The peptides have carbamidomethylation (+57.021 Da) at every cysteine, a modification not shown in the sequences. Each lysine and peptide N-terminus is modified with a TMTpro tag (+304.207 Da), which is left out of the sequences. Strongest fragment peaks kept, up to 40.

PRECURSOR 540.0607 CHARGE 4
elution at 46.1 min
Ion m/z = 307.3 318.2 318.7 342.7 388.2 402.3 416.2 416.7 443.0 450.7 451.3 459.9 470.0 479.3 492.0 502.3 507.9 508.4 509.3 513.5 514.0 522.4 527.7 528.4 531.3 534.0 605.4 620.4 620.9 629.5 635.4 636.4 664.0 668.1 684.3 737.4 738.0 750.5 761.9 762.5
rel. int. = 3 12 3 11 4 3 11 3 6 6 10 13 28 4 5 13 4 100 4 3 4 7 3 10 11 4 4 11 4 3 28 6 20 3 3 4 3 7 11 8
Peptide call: HGGGAFSGKDPSK - secure, 99%
Mods: only the fixed ones | Molecular formula: C77[13C]21H156N20[15N]6O27 | Calculated monoisotopic mass: 2156.2160 Da | Mass error: -1.1 ppm | Bonds covered: 6 of 12 | Source protein: S-adenosylmethionine synthase (metK, A0ABY3WMX8) | Position in protein: 280-292 | Organism: Streptomyces formicae | Precursor neutral mass: 2156.214 Da
Peak annotations:
- y1, 451.3
- y3, 635.4
- y3^2, 318.2
- y4, 750.5
- y6^2, 620.4
- y7^2, 664.0
- y8^2, 737.4
- b5, 684.3
- b5^2, 342.7
- b6^2, 416.2
- b7^2, 459.9
- b9^3, 470.0
- b10^2, 761.9
- b10^3, 508.4
- a3, 528.4
- y3 M+1, 636.4

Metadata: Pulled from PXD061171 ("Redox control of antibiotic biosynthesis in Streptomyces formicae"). Source organism: Streptomyces formicae. Recorded for this sample: material: whole-cell biomass; medium: SFM agar; time: 5 days growth. Protease used: trypsin. Data were collected with CID fragmentation on Orbitrap Eclipse. Low-resolution MS/MS; allow 0.5 m/z on fragment masses.